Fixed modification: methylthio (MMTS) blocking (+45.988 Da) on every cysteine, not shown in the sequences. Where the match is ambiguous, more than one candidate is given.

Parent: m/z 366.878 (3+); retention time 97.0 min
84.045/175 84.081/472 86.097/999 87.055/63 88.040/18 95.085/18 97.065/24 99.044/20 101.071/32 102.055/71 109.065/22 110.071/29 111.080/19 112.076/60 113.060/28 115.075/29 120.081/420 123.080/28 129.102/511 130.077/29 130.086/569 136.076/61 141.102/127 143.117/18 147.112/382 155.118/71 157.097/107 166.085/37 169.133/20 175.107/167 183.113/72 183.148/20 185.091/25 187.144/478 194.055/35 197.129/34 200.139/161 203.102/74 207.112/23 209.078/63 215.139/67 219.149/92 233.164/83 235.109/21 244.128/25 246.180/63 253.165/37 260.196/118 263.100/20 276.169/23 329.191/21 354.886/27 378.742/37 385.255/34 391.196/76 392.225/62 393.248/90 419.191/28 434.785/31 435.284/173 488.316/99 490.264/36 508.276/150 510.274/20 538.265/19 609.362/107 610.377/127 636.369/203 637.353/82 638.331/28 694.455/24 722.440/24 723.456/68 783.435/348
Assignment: TTIFKDFVK (99%)
PTMs: none | Molecular formula: C53H83N11O14 | Monoisotopic mass: 1097.6121 Da | Backbone bonds with an ion: 7 of 8 | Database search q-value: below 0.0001
Peaks accounted for: 86.097 Imm-L/I | 130.086 y1-NH3 | 129.102 y1-H2O | 187.144 int(TI-CO) | 84.081 Imm-K-NH3 | 120.081 Imm-F | 147.112 y1 | 783.435 y6 | 636.369 y5 | 175.107 a2 | 508.276 y4 | 393.248 y3 | 391.196 int(FKD) | 203.102 b2 | 215.139 int(TI) | 246.180 y2 | 392.225 y6++ | 490.264 y4-H2O | 197.129 y3++ | 185.091 b2-H2O | 244.128 int(KD) | 276.169 int(FK) | 235.109 int(DF-CO) | 263.100 int(DF) | 538.265 int(FKDF) | 88.040 Imm-D

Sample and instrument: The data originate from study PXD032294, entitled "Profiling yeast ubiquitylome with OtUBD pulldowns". The sample was sourced from Saccharomyces cerevisiae. The sample: material: whole cell lysate, affinity pulldown eluate; medium: YPD; time: mid-exponential phase. Digestion protease: trypsin. Tandem mass spectra were obtained on Q Exactive.